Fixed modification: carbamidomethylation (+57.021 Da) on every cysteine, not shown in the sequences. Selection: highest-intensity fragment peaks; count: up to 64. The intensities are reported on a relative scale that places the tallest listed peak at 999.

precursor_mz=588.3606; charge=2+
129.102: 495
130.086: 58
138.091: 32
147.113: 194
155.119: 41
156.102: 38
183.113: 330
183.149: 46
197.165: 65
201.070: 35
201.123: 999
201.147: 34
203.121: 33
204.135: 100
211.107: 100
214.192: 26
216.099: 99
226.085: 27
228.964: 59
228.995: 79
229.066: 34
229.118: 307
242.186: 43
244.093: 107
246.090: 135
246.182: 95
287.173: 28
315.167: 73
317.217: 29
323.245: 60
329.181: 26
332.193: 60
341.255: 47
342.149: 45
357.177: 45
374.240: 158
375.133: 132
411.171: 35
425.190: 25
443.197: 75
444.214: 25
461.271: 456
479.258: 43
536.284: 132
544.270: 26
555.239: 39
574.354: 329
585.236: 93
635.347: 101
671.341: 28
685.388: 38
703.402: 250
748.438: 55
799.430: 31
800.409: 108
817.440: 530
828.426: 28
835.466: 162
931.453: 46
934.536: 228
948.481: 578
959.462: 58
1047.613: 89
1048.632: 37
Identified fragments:
m/z 129.102: y1-H2O
m/z 130.086: y1-NH3
m/z 147.113: y1
m/z 204.135: y2
m/z 214.192: a2
m/z 242.186: b2
m/z 315.167: y3-NH3
m/z 323.245: b3-H2O
m/z 332.193: y3
m/z 341.255: b3
m/z 479.258: y4
m/z 536.284: y5
m/z 635.347: y6
m/z 748.438: y7
m/z 835.466: y8
m/z 934.536: y9
m/z 1047.613: y10
Hits:
1) KLVSLVGFQGK [99%]
Modified residues: none | Error: -0.6 ppm | Explained intensity: 25% | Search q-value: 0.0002 | Precursor neutral mass: 1174.707 Da
Probable co-eluting peptide: EVMNEISGAVK (2+, m/z 588.80): b2 229.118, y2 246.182, y3 317.217, y4 374.240, y5 461.271, y6 574.354, y7 703.402, y8 817.440, y9 948.481

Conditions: Experimental condition: organism: Metallosphaera javensis; material: whole cells; treatment: none (host monoculture). The digestion used trypsin. Fragmentation: HCD; instrument: Orbitrap Exploris 480.